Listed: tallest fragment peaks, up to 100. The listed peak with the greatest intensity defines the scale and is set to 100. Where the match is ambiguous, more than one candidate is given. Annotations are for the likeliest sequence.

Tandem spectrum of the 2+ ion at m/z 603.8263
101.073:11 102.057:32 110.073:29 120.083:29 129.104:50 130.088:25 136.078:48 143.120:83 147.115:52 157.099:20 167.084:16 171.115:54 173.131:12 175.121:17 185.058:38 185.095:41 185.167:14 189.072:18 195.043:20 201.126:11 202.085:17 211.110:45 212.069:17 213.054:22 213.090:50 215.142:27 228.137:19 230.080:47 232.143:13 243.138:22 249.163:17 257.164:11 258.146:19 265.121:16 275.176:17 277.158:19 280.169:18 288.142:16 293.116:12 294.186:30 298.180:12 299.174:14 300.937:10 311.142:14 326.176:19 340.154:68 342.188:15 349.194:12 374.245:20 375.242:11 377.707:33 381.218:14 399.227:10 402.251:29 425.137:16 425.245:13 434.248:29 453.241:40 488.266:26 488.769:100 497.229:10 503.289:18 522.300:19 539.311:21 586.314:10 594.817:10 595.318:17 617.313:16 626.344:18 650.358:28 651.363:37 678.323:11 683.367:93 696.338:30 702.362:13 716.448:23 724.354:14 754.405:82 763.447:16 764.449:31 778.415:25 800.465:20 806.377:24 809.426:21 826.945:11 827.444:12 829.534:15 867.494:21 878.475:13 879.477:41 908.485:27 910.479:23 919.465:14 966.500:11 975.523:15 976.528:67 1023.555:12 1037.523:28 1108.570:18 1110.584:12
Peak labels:
y7	683.367
y8	754.405
b3	340.154
b2	211.110
b4	453.241
y8++	377.707
imm(E)	102.057
imm(H)	110.073
y9++	434.248
y4	402.251
y5	539.311
y9	867.494
internal GIG	228.137
y6	626.344
y1	175.121
y7++	342.188
y2	232.143
y9-H2O++	425.245
precursor-H2O++	594.817
Assignment: LN(-nh3)ELAGSHGIGR (0.65)
Neutral mass: 1205.638 Da

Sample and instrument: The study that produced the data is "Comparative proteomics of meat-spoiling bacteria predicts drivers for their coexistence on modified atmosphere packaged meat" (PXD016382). Sample conditions: material: bacterial cells; medium: meat simulation medium; time: exponential growth phase. The digesting enzyme was trypsin. Instrument: Q Exactive HF-X; fragmentation: HCD.